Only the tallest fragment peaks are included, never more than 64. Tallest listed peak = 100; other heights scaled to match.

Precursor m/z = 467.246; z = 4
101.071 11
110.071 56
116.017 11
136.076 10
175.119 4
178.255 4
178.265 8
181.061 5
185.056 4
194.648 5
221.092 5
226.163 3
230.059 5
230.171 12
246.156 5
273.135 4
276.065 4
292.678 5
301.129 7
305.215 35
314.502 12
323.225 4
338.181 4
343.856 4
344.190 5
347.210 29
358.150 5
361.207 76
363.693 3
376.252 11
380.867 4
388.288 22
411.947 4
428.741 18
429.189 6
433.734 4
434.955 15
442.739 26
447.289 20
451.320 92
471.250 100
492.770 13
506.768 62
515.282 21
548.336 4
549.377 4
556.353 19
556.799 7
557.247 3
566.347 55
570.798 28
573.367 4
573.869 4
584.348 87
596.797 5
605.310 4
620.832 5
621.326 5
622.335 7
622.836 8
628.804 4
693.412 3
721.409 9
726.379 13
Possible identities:
#1 (+304.21)-AAHHYGAQC(+57.02)DK(+304.21) (99%)
Modifications: a TMTpro tag on the N-terminus, carbamidomethylation on C9 and a TMTpro tag on K11
Calculated monoisotopic mass: 1864.9499 Da
Intensity explained: 75%
Bond coverage: 10 of 10
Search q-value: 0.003
From protein: NADH dehydrogenase [ubiquinone] 1 alpha subcomplex subunit 8 (Ndufa8, Q9DCJ5)
Residues: 28-38
Taxon: Mus musculus
Precursor neutral mass: 1864.955 Da
Cleavage: one end was not made by the enzyme
Fragment ions: 471.25 b6^2+, 451.32 y1, 584.35 b3, 361.21 b4^2+, 506.77 b7^2+, 110.07 imm H, 566.35 y2, 305.22 tag ion, 570.80 b8^2+, 442.74 b5^2+, 447.29 b2, 556.35 a3, 726.38 y3, 314.50 b6^3+, 376.25 b1, 101.07 imm Q, 136.08 imm Y, 721.41 b4, 301.13 internal-HY, 429.19 internal-HYGA, 358.15 internal-HYG, 292.68 b3^2+, 221.09 internal-YG, 276.07 internal-C(+57.02)D, 380.87 b8^3+, 433.73 b5-18^2+, 273.14 internal-HY-28, 338.18 b7^3+, 548.34 y2-18, 693.41 a4, 363.69 y3^2+, 226.16 y1^2+

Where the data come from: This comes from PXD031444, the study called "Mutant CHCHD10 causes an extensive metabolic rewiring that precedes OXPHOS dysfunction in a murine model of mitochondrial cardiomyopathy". Taxonomy: Mus musculus. Sample conditions: material: heart. Protein digestion was performed with trypsin. MS2 spectra: HCD, acquired on Orbitrap Fusion Lumos.